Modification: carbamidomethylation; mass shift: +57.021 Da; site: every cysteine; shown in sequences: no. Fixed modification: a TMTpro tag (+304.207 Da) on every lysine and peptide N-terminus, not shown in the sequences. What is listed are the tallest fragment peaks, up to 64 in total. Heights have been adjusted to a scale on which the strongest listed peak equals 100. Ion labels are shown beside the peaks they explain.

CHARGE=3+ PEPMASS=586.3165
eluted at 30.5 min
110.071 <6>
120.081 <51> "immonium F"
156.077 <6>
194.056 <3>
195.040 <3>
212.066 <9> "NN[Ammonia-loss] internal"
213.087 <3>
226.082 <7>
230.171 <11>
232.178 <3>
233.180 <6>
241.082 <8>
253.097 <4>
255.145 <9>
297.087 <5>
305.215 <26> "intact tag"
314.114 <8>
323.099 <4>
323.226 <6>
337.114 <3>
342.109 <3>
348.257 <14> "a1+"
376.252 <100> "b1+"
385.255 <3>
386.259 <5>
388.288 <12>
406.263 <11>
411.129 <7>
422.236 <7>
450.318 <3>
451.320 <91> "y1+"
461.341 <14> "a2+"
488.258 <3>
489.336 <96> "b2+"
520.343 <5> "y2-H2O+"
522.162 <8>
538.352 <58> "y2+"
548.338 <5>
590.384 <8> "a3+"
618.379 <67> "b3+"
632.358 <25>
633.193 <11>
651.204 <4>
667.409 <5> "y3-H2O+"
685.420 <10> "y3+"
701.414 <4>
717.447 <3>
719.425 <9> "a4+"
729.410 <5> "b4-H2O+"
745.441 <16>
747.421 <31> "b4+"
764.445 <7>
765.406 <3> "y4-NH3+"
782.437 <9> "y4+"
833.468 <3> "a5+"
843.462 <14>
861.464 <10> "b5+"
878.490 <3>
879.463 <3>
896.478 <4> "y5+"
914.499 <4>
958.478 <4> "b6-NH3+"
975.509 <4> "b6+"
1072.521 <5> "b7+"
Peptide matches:
  AIEENNN[Ammonia-loss]FSK (prob. 60%)
  ALEENNN[Ammonia-loss]FSK (prob. 25%)

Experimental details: The material is from Homo sapiens. Sample conditions: material: cells. Protease for the digest: trypsin. Ions fragmented via HCD.